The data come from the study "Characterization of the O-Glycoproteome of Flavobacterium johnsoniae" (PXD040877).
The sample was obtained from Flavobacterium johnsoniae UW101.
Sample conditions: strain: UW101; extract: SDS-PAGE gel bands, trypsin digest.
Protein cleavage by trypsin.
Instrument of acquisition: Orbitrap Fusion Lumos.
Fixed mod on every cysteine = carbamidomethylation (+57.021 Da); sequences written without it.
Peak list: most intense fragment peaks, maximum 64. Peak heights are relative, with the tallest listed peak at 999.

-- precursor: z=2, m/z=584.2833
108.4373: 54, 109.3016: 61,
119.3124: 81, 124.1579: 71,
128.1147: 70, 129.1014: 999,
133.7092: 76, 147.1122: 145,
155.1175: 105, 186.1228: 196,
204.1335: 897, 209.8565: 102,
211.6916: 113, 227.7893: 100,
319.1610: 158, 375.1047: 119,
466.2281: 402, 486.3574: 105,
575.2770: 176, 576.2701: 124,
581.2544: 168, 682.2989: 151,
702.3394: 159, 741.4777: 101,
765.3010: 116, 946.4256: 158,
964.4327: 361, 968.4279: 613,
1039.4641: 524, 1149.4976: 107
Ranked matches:
1) KAGTQTDFDGK - 99%
PTMs: none
Chemical formula: C49H78N14O19
Share of listed intensity explained: 77%
Bond coverage: 8 of 10
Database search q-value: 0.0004
Taxon: Flavobacterium johnsoniae
Peptide ends: one end was not made by the enzyme
Ions assigned:
129.1014 y1-H2O
147.1122 y1
186.1228 y2-H2O
204.1335 y2
319.1610 y3
466.2281 y4
575.2770 precursor-H2O^2+
581.2544 y5
682.2989 y6
702.3394 b7
946.4256 b9-H2O
964.4327 b9
968.4279 y9
1039.4641 y10